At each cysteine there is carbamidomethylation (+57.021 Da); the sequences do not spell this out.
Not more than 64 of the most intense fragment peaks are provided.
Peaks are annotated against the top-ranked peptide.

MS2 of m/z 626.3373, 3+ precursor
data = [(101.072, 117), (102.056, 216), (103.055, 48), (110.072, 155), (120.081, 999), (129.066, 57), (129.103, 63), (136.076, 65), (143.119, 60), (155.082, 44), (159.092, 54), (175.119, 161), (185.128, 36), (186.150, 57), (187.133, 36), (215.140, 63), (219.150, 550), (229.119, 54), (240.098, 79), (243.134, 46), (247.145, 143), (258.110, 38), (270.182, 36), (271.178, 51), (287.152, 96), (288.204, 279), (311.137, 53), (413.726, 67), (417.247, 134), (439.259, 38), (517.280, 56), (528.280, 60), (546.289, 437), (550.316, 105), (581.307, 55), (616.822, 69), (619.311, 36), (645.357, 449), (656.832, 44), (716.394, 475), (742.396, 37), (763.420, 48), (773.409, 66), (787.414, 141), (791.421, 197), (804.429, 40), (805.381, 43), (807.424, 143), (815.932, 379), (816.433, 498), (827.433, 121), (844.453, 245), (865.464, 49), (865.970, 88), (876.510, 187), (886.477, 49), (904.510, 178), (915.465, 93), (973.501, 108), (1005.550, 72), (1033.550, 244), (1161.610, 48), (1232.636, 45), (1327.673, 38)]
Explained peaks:
175.119: y1+
288.204: y2+
417.247: y3+
546.289: y4+
645.357: y5+
716.394: y6+
844.453: y7+
973.501: y8+
742.396: y13++
815.932: y14++
865.464: y15++
247.145: b2+
550.316: b4+
791.421: b7+
904.510: b8+
1033.550: b9+
517.280: b9++
1161.610: b10+
581.307: b10++
1232.636: b11+
616.822: b11++
271.178: y2-NH3+
528.280: y4-H2O+
827.433: y7-NH3+
413.726: y7-H2O++
807.424: y14-NH3++
773.409: b7-H2O+
219.150: a2+
876.510: a8+
1005.550: a9+
155.082: int(PG)
215.140: int(IE-CO)
229.119: int(VE)
240.098: int(EQ-H2O)
243.134: int(IE)
258.110: int(EQ)
101.072: immonium Q
102.056: immonium E
120.081: immonium F
816.433: y14++ isotope
865.970: y15++ isotope
What it could be:
1. FVFRPGSIEQAVEEIR (99%)
PTMs: none
Formula: C85H133N23O25
Calculated mass: 1875.9843 Da
Organism: Homo sapiens
Measured neutral mass: 1875.990 Da
Order not shown by the fragments: P5-S7

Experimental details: The sample material stems from Homo sapiens. Recorded for this sample: material: cultured cells; method: SILAC triplex (light, medium, heavy), Q Exactive HCD DDA; mixed cell types: embryonic stem cells, embryonic stem cell-derived MSC, bone marrow-derived MSC; extract: cytosolic protein fraction; fraction: 3. Fragmented by HCD.